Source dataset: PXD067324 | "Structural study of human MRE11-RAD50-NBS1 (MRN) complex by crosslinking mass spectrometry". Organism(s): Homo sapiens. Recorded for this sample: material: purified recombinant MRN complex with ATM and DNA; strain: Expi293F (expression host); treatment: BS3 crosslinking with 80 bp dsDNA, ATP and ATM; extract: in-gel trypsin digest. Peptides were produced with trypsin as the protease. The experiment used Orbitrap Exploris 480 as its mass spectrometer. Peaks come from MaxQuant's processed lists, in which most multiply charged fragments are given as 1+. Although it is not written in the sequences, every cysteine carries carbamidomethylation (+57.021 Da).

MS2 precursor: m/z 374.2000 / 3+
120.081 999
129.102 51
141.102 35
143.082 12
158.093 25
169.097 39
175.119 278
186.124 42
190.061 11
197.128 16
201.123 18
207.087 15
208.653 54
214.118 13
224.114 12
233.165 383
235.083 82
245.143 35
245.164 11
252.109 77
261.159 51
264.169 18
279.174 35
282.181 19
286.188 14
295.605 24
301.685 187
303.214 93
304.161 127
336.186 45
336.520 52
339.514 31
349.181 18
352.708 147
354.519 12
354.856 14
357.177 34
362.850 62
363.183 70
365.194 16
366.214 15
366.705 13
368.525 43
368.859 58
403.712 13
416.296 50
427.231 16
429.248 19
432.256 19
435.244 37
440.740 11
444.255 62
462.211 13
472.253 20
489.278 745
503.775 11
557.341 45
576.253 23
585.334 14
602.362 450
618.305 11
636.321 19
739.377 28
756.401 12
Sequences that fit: {"NHINN(-nh3)ELKR": "40%", "NHIN(-nh3)NELKR": "35%", "other": "25%"}
Localization is not certain.
Precursor neutral mass: 1119.578 Da
Fragment matches, taking the likeliest candidate: 175.12 [y1], 303.21 [y2], 416.30 [y3], 208.65 [y3 2+], 756.40 [y6], 435.24 [y7 2+], 503.78 [y8 2+], 336.19 [y8 3+], 252.11 [b2], 365.19 [b3], 576.25 [b5], 158.09 [y1-NH3], 286.19 [y2-NH3], 264.17 [y4-H2O 2+], 739.38 [y6-NH3], 235.08 [b2-NH3], 462.21 [b4-NH3], 224.11 [a2], 368.53 [precursor-NH3 3+], 336.52 [y8 3+ isotope], 368.86 [precursor-NH3 3+ isotope]